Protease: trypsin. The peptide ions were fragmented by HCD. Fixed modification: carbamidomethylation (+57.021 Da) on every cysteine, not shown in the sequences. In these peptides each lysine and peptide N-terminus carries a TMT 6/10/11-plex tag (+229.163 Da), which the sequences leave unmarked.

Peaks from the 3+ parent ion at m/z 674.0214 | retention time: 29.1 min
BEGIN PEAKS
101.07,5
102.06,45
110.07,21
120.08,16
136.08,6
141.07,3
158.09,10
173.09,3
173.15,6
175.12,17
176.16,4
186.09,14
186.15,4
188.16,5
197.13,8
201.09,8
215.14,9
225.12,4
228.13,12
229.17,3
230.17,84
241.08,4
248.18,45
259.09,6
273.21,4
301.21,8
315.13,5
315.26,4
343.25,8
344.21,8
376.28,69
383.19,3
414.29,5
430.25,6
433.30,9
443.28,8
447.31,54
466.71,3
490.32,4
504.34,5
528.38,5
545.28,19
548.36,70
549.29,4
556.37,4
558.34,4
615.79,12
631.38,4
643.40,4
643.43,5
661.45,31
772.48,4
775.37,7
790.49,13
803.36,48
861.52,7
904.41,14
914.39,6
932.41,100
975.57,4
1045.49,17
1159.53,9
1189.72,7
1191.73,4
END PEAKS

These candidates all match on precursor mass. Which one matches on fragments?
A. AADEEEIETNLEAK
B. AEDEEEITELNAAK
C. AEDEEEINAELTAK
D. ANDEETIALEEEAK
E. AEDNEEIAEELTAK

C - AEDEEEINAELTAK.

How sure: near certain, 99%
Assigned peaks: 102.06 (immonium E), 158.09 (internal NA-CO), 173.09 (internal TA), 186.09 (internal NA), 197.13 (internal LT-H2O), 201.09 (internal AE), 215.14 (internal LT), 228.13 (internal IN), 230.17 (intact tag), 241.08 (internal EE-H2O), 259.09 (internal EE), 273.21 (a1), 301.21 (b1), 315.13 (internal NAE), 376.28 (y1), 430.25 (b2), 447.31 (y2), 545.28 (b3), 548.36 (y3), 643.43 (y4-H2O), 661.45 (y4), 772.48 (y5-H2O), 775.37 (a5), 790.49 (y5), 803.36 (b5), 861.52 (y6), 904.41 (a6), 914.39 (b6-H2O), 932.41 (b6), 975.57 (y7), 1045.49 (b7), 1159.53 (b8)